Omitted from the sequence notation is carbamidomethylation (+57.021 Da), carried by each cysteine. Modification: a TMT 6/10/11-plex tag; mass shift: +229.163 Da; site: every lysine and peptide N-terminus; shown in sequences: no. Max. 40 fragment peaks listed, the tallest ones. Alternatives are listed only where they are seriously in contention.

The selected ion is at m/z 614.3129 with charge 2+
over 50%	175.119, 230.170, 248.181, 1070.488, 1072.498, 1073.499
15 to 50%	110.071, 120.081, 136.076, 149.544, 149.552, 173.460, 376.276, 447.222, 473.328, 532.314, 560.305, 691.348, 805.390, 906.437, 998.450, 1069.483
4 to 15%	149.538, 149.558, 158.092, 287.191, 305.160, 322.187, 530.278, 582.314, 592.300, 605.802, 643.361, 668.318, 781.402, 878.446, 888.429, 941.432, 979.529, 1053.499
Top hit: GCIMNTFR
Probability correct: 99%
Modifications: only the fixed ones | Molecular formula: C49[13C]4H87N14[15N]O14S2 | Calculated mass: 1226.6103 Da | Bond coverage: 7 of 7 | Protein: Disintegrin and metalloproteinase domain-containing protein 21 (ADAM21, Q9UKJ8) | Protein's organism: Homo sapiens | Precursor neutral mass: 1226.611 Da | Residues the ladder does not order: none
Identified fragments: 230.170 whole tag; 175.119 y1; 691.348 b4; 805.390 b5; 560.305 b3; 120.081 F immonium; 906.437 b6; 447.222 b2; 532.314 a3; 1053.499 b7; 305.160 y2-17; 668.318 y5; 878.446 a6; 287.191 b1; 605.802 precursor-17^2+; 888.429 b6-18; 941.432 y7; 158.092 y1-17; 322.187 y2; 781.402 y6

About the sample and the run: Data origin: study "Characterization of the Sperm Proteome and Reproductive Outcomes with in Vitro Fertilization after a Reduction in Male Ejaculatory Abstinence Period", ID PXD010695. The biological material was derived from Homo sapiens. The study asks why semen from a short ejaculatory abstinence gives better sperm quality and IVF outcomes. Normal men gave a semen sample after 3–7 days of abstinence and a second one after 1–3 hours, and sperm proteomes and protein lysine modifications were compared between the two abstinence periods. Sample conditions: material: sperm from semen; clinical group: normal. Peptides were generated by digestion with trypsin. Instrument = Orbitrap Fusion; fragmentation = HCD.